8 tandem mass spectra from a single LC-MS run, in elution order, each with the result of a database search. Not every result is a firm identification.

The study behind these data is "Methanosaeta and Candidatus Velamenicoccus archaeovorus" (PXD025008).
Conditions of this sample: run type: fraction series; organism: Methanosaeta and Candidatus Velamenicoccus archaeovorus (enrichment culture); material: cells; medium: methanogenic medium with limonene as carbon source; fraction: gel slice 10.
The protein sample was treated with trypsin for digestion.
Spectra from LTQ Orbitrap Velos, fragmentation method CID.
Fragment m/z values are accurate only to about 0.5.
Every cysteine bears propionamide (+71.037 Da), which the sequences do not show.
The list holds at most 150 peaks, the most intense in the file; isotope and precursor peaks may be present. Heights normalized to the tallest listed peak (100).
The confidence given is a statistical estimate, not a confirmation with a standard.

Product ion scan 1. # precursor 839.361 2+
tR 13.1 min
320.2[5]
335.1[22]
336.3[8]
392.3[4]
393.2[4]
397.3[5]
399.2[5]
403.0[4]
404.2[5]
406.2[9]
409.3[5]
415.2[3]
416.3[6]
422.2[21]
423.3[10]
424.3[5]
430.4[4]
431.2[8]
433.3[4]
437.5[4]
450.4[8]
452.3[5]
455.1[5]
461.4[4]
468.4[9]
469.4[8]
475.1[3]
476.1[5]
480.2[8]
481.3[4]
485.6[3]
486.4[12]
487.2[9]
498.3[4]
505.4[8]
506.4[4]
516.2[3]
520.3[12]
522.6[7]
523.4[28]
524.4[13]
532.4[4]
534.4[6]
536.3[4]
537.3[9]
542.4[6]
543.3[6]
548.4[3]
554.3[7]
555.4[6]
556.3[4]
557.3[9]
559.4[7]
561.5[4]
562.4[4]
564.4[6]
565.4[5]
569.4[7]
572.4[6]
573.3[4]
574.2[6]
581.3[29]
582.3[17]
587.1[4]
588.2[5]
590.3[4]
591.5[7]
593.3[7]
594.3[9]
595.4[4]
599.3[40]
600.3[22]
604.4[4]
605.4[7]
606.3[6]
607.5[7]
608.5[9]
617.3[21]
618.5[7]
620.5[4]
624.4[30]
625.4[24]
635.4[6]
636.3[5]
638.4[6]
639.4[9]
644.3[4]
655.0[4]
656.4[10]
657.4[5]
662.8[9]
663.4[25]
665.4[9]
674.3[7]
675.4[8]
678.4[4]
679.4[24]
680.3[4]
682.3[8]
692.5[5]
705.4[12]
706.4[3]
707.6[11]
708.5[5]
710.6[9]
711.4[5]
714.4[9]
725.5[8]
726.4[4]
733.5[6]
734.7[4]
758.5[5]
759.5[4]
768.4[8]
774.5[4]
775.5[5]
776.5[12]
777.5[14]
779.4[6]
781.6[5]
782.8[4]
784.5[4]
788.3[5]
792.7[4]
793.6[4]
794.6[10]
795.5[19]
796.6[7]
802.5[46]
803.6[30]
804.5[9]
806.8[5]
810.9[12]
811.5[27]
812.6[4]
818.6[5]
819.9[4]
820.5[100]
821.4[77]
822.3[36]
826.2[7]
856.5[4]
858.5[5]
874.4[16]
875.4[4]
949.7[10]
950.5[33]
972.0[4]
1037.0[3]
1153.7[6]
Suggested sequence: unknown
Observed mass: 1676.707 Da

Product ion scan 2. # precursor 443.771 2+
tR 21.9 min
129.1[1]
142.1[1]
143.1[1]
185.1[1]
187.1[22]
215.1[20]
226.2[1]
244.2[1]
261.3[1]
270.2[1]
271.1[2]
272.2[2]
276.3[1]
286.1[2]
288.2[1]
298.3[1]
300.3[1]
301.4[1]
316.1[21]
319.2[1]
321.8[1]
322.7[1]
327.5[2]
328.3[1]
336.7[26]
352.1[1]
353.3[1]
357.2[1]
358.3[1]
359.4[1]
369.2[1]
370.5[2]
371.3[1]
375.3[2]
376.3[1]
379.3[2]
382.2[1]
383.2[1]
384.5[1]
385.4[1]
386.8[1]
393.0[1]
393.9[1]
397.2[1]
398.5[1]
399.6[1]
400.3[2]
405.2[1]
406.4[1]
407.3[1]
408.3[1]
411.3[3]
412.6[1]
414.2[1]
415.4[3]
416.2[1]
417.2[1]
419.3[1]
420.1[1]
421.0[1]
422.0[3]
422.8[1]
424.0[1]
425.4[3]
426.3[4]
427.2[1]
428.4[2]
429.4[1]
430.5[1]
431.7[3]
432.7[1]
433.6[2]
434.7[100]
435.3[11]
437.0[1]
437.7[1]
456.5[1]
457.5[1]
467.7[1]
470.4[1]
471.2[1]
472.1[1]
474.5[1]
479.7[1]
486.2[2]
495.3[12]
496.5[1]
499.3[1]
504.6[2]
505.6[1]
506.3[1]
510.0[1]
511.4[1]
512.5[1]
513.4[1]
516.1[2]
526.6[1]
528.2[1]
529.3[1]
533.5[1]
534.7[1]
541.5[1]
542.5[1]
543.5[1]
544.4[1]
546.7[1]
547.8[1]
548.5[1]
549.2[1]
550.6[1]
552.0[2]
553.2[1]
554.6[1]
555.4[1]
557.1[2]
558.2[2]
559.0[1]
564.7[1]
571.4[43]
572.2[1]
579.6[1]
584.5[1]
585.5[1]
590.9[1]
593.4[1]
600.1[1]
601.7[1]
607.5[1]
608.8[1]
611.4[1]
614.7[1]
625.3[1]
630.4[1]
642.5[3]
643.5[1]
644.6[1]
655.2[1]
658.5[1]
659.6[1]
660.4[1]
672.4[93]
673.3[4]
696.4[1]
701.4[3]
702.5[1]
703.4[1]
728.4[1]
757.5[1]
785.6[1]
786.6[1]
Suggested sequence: TITPVVTR
Confidence: 30%
Observed mass: 885.527 Da
Peak assignments: 187.1: a(2), 215.1: b(2), 286.1: y(5)²⁺, 316.1: b(3), 336.7: y(6)²⁺, 434.7: p-H2O²⁺, 495.3: b(5)-NH3, 496.5: b(5)-NH3+i, 571.4: y(5), 572.2: y(5)+i, 672.4: y(6), 673.3: y(6)+i

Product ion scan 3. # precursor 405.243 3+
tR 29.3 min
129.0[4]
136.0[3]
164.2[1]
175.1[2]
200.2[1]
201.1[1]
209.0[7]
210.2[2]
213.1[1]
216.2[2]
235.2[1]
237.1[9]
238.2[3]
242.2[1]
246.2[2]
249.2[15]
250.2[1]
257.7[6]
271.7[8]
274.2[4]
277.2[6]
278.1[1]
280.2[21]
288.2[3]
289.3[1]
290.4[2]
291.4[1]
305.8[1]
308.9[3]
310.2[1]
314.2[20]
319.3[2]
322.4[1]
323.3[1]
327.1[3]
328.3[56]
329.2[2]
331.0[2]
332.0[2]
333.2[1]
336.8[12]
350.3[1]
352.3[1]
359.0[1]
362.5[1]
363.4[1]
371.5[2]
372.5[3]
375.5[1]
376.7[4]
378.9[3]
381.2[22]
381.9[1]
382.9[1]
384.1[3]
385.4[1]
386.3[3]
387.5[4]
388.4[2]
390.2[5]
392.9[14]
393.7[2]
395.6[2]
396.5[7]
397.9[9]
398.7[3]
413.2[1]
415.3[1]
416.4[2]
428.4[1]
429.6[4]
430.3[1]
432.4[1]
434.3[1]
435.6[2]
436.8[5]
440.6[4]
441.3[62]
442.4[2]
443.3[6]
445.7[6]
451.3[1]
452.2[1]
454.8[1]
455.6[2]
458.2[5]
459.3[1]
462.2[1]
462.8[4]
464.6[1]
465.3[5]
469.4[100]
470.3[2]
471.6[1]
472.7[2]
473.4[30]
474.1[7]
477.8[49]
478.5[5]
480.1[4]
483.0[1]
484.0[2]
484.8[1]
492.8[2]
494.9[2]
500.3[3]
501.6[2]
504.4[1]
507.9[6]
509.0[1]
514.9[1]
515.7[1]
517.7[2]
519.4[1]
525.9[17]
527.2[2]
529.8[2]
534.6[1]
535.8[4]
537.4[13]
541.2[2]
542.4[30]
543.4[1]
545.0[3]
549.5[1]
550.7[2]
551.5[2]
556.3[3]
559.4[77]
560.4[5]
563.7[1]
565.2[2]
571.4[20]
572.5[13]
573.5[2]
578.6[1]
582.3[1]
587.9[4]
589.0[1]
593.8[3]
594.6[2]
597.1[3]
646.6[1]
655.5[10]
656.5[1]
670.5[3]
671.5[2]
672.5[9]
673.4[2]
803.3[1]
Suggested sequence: no reliable match
Observed mass: 1212.707 Da

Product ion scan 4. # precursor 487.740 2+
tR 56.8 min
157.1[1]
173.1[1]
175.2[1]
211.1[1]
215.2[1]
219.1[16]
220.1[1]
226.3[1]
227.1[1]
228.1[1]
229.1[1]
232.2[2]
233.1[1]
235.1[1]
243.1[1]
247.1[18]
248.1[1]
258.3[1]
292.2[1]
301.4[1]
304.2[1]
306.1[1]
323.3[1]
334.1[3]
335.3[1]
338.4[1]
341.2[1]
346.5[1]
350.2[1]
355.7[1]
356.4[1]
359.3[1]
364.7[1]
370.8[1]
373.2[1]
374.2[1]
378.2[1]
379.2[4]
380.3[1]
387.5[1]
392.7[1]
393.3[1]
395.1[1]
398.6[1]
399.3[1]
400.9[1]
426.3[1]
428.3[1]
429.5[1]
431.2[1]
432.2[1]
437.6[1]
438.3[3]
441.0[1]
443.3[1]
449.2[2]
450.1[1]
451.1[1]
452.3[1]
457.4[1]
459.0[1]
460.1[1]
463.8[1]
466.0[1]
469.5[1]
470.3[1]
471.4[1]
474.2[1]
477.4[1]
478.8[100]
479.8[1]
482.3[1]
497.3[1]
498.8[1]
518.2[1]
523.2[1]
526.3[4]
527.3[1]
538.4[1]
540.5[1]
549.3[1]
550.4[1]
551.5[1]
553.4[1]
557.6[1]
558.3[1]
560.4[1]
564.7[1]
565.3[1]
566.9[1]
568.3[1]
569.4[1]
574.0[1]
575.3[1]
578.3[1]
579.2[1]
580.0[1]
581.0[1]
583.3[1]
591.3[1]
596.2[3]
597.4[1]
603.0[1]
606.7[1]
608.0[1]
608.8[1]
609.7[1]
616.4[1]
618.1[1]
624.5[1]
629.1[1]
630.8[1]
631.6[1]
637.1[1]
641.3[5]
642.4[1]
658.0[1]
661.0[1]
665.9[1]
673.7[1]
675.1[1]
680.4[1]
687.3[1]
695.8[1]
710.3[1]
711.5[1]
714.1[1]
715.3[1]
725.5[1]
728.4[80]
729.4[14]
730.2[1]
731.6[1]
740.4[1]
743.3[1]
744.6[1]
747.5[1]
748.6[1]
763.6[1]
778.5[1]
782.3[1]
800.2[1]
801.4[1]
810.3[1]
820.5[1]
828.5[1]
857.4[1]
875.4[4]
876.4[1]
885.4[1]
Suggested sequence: VFDQFYR
Confidence: 55%
Observed mass: 973.465 Da
Peak assignments: 219.1: a(2), 247.1: b(2), 334.1: a(3), 438.3: y(6)²⁺, 478.8: p-H2O²⁺, 596.2: y(4)-NH3, 597.4: y(4)-NH3+i, 728.4: y(5), 729.4: y(5)+i, 875.4: y(6), 876.4: y(6)+i

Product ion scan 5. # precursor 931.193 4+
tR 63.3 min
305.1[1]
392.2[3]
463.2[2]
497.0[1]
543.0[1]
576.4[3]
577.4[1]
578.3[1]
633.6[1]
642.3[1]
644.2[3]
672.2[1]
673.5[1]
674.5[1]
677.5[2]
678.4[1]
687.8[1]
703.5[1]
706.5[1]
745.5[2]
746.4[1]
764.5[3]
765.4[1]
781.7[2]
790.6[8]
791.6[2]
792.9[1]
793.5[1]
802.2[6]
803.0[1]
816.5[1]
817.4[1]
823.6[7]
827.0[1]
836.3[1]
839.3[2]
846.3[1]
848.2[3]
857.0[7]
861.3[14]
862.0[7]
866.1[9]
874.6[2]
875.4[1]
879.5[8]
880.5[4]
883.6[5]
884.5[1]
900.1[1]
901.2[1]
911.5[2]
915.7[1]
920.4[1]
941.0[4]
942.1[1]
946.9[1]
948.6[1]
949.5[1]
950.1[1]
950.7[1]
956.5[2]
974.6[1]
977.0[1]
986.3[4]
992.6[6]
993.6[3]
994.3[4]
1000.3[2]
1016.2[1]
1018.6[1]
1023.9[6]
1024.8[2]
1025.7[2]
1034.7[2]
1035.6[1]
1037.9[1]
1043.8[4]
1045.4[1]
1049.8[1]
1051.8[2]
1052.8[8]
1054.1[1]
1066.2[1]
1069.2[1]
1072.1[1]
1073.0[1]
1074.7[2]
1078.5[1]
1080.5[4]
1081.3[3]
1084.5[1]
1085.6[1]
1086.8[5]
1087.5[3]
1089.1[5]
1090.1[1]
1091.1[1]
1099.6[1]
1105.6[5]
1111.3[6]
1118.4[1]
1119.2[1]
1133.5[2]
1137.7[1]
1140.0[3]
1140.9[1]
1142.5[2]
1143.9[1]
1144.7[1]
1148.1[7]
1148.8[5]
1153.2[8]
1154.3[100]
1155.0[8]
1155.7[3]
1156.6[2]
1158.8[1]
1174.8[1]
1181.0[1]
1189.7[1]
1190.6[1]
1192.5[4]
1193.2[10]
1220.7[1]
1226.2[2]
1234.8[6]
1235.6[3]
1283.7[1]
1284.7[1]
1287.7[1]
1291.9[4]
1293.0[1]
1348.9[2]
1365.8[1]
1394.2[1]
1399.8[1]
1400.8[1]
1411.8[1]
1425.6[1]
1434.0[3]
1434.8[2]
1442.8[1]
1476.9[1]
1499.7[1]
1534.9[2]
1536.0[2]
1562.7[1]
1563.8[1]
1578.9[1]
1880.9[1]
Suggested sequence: unassigned
Observed mass: 3720.743 Da

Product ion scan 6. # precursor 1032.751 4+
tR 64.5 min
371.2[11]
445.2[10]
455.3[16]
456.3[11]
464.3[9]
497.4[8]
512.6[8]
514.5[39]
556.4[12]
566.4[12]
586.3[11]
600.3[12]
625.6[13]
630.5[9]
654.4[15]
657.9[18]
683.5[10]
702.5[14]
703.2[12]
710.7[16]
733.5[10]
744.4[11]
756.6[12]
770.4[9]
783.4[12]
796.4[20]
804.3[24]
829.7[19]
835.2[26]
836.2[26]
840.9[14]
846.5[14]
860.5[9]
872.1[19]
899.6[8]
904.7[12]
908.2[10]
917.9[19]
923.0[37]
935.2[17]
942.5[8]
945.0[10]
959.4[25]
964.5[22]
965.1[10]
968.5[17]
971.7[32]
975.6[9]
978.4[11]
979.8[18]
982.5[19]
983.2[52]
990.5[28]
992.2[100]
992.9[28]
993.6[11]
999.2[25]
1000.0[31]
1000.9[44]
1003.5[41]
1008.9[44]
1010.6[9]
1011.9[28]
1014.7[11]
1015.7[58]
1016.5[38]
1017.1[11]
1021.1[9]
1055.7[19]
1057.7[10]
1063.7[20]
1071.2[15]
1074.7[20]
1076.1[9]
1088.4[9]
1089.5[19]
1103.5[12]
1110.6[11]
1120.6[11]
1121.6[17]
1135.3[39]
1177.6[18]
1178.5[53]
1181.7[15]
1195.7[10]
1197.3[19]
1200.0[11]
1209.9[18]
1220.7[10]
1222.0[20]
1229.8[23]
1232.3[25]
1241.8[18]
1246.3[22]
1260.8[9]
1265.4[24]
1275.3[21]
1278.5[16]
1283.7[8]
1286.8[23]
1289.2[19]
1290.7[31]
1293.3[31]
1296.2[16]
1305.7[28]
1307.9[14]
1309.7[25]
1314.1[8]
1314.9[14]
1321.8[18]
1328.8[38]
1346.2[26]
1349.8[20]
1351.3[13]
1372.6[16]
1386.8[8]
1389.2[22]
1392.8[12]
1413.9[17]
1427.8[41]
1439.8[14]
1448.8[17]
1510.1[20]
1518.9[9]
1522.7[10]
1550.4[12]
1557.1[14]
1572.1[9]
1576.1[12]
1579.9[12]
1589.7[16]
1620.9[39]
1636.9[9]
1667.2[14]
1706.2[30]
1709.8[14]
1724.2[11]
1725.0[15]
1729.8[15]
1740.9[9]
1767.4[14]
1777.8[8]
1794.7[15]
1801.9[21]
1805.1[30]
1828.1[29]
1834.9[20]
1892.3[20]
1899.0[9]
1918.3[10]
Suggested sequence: unassigned
Observed mass: 4126.975 Da

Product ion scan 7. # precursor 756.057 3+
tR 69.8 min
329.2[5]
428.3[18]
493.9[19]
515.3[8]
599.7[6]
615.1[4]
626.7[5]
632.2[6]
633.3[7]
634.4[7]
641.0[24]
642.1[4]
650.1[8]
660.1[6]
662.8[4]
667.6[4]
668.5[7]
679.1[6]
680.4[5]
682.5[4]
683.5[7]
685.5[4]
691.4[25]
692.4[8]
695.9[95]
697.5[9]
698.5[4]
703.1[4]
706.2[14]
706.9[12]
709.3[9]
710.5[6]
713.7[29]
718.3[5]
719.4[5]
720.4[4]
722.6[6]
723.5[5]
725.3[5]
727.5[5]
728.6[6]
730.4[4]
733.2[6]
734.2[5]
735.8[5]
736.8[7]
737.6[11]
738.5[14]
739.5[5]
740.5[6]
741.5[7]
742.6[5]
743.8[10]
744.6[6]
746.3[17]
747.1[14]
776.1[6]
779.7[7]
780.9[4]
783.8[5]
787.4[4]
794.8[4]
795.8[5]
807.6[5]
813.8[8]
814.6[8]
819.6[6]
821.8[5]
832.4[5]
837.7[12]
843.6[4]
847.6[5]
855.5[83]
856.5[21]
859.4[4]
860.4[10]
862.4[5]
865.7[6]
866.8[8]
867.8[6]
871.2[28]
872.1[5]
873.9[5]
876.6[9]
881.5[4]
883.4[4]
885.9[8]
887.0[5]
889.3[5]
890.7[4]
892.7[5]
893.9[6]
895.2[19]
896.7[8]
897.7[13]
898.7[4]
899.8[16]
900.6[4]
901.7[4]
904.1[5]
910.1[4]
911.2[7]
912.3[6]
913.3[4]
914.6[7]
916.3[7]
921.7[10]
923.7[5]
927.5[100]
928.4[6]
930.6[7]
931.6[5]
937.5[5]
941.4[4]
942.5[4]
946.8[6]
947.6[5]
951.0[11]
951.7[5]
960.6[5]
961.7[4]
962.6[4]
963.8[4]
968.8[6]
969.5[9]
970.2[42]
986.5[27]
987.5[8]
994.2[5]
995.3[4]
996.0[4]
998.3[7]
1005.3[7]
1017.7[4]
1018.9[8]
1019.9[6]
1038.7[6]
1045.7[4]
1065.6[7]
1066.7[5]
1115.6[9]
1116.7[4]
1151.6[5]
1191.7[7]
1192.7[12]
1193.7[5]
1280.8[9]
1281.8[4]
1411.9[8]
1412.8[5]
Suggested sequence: unknown
Observed mass: 2265.149 Da

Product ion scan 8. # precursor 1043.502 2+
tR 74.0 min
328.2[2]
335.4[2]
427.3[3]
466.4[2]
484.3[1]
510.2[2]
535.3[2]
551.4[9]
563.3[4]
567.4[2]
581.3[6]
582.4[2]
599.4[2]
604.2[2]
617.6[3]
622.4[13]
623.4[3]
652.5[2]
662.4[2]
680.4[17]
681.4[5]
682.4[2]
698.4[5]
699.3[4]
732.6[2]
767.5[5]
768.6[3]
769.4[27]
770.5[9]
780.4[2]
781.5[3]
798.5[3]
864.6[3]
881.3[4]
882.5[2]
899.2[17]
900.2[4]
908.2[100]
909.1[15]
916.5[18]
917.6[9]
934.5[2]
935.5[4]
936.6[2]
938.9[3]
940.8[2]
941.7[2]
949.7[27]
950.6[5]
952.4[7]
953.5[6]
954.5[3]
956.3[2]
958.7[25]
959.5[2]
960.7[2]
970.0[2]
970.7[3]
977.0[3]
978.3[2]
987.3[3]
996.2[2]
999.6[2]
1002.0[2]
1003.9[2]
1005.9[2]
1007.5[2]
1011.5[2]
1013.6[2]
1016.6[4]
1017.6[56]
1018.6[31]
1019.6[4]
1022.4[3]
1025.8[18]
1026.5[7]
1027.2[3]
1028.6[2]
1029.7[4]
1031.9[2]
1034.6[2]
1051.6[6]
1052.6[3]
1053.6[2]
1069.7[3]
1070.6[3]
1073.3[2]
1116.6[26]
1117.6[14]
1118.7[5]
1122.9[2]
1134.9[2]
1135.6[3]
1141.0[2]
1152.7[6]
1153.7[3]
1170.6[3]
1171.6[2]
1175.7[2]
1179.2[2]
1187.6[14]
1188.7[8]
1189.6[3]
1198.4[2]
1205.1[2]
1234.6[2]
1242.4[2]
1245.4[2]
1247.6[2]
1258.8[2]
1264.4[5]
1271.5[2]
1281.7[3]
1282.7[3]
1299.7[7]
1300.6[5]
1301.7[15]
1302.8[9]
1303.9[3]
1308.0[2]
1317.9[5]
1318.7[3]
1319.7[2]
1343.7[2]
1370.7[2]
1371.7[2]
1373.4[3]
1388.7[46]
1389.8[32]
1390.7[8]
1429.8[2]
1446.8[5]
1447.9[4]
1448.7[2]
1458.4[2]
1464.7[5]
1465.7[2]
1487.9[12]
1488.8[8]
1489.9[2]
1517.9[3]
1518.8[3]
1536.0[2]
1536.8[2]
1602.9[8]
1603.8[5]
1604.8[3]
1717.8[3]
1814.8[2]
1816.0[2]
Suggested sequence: not identified
Observed mass: 2084.989 Da